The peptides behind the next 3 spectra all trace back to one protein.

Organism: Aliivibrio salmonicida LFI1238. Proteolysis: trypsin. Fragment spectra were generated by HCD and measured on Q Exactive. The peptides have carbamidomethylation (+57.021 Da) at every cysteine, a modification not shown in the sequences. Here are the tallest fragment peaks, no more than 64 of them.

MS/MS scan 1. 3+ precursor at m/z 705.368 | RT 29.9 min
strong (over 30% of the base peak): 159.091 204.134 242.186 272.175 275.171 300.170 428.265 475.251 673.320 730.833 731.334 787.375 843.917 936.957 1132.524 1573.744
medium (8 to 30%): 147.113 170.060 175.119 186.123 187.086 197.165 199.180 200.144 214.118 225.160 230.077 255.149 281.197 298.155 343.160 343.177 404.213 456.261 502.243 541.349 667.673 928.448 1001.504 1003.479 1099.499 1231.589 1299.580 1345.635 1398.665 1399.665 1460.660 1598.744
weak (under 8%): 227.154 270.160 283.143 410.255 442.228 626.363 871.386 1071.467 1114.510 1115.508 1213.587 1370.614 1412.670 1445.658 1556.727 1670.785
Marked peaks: 147.113 is y1, 159.091 is Imm-W, 186.123 is y2-H2O, 204.134 is y2, 214.118 is internal NV, 225.160 is b2-NH3, 230.077 is internal DN, 242.186 is b2, 272.175 is internal WI-CO, 275.171 is y3, 300.170 is internal WI, 343.160 is internal LDN, 404.213 is y4, 410.255 is b3-H2O, 428.265 is b3, 442.228 is internal LDNV, 475.251 is y5, 502.243 is y10^2, 541.349 is b4, 667.673 is y18^3, 673.320 is y13^2, 730.833 is y14^2, 731.334 is y14^2 M+1, 787.375 is y15^2, 843.917 is y16^2, 928.448 is y9-H2O, 936.957 is y17^2, 1003.479 is y10, 1114.510 is y11-H2O, 1115.508 is y11-H2O M+1, 1132.524 is y11, 1213.587 is y12-H2O, 1231.589 is y12, 1345.635 is y13, 1460.660 is y14, 1556.727 is y15-NH3, 1573.744 is y15
Best match: IKWILDNVEGAREDAEAGK
Match confidence: 99%

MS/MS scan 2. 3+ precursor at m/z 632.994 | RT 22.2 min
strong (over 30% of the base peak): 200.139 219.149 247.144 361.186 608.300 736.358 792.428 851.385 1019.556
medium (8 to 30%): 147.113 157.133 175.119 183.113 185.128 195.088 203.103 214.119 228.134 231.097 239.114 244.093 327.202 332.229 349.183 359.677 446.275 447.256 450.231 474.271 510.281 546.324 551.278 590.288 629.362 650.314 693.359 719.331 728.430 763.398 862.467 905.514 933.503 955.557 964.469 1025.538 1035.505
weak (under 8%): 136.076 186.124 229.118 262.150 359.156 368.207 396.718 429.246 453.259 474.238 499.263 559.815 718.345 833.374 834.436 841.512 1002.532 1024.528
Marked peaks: 136.076 is Imm-Y, 175.119 is y1, 203.103 is a2, 231.097 is b2, 262.150 is y2, 349.183 is y3, 359.156 is b3, 359.677 is y7-H2O^2, 450.231 is y4, 551.278 is y5, 590.288 is y6-H2O, 608.300 is y6, 650.314 is b5, 718.345 is y7-H2O, 719.331 is y7-NH3, 736.358 is y7, 763.398 is b6, 833.374 is y8-H2O, 851.385 is y8, 862.467 is b7, 933.503 is b8, 964.469 is y9, 1035.505 is y10
Best match: TEQKYIVALDQGTTSSR
Match confidence: 99%
Probably co-isolated: FVNIVM[+15.9949]VDGKK (2+), giving 147.113 is y1, 247.144 is b2, 332.229 is y3, 361.186 is b3, 447.256 is y4, 474.271 is b4, 546.324 is y5, 693.359 is y6, 792.428 is y7, 905.514 is y8, 1019.556 is y9

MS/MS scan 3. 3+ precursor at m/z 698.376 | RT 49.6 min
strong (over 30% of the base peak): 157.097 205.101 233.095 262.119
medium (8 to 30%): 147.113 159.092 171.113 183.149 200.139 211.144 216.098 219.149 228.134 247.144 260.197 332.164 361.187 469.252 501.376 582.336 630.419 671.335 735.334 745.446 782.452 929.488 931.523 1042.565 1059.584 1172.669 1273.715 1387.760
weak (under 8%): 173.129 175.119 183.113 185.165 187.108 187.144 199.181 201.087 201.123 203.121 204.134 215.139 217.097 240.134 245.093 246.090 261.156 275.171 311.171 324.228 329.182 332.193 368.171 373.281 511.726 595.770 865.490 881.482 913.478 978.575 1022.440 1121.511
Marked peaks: 147.113 is y1, 159.092 is Imm-W, 187.144 is y3^2, 200.139 is internal NI-CO, 205.101 is a2, 215.139 is internal TL, 216.098 is internal NT, 219.149 is internal VF-CO, 228.134 is internal NI, 233.095 is b2, 247.144 is internal VF, 260.197 is y2, 262.119 is internal FN, 311.171 is internal INT-H2O, 329.182 is internal INT, 332.164 is b3, 361.187 is internal VFN, 373.281 is y3, 501.376 is y4, 630.419 is y5, 745.446 is y6, 881.482 is y14^2, 931.523 is y7, 1042.565 is y8-NH3, 1059.584 is y8, 1172.669 is y9, 1273.715 is y10, 1387.760 is y11
Best match: TMVFNINTLQWDEKLLK
Match confidence: 99%

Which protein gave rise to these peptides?
Glycerol kinase (glpK, B6ER09).

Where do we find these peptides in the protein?
TEQKYIVALDQGTTSSR (2-18), IKWILDNVEGAREDAEAGK (142-160), TMVFNINTLQWDEKLLK (190-206).

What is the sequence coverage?
The peptides cover 53 of the 504 residues, i.e. 11%.